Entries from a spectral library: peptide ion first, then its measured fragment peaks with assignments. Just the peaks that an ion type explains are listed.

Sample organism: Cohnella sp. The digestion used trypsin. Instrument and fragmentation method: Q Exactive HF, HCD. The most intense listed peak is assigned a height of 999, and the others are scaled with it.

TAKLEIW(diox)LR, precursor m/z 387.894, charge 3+
102.055 203 imm E
145.097 633 a2
173.093 193 b2
175.120 949 y1
288.203 815 y2
313.223 155 internal-AKL
371.229 289 internal-KLE
396.262 157 b4-H2O
414.272 152 b4
489.249 419 y3-NH3
495.293 483 y7^2+
506.274 956 y3
530.814 272 y8^2+
543.315 345 b5
619.357 619 y4
730.386 222 y5-H2O
748.401 570 y5
861.484 999 y6
ID confidence: 90%

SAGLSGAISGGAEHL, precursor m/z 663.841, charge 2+
102.056 107 imm E
110.072 184 imm H
131.082 122 a2
159.077 235 b2
186.088 276 internal-GGA
216.098 750 b3
269.161 254 y2
301.188 355 a4
329.183 169 b4
398.205 154 y3
526.265 144 y5
583.284 240 y6
654.829 169 precursor-H2O^2+
670.315 595 y7
783.399 343 y8
854.431 145 y9
911.456 452 y10
998.497 999 y11
1093.576 122 y12-H2O
ID confidence: 99%